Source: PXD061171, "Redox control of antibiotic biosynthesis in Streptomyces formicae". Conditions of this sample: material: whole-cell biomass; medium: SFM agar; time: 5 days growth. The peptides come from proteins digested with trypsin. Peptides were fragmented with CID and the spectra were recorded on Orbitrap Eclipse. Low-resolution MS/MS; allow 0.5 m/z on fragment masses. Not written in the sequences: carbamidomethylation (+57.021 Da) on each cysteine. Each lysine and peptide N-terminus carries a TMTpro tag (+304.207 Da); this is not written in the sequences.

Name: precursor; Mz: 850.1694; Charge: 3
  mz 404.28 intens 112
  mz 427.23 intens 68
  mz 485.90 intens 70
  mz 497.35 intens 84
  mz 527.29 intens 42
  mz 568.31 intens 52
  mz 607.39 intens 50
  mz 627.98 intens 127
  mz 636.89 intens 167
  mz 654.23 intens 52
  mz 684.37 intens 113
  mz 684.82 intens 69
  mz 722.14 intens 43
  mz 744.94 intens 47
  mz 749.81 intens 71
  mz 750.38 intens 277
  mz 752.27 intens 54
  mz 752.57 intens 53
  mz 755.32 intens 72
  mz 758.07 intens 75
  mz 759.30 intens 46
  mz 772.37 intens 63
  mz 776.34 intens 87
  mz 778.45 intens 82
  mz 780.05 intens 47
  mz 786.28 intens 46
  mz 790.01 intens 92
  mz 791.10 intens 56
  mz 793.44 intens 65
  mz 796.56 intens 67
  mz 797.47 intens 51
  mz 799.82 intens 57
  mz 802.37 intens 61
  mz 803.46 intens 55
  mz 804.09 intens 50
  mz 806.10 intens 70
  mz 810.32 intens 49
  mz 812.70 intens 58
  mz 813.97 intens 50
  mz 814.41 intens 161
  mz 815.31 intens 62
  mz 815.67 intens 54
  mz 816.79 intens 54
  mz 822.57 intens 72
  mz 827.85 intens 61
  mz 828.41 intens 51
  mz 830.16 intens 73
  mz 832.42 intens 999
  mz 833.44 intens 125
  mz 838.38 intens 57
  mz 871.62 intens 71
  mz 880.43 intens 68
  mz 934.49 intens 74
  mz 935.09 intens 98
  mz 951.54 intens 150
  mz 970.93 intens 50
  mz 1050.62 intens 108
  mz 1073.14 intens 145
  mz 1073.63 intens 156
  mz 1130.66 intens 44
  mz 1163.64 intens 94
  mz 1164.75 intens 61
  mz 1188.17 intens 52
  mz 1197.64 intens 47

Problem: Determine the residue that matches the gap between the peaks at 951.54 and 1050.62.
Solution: The gap amounts to 99.08; the matching residue is valine (V) at residue mass 99.07.

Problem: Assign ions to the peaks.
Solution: y4 497.35; y5 +A 568.31; y7 +AL 752.57; y9 +AQ 951.54; y10 +V 1050.62; y11 +L 1163.64; y15²⁺ 790.01; y21²⁺ 1073.14; b1 +V 404.28; b6 871.62; b10²⁺ 636.89; b12²⁺ +LL 750.38; b20²⁺ 1130.66; b11-H2O²⁺ 684.37; y11 isotope 1164.75

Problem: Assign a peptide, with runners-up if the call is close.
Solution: VPGLTVVTNSLLVAQALAHANR
Probability: 0.99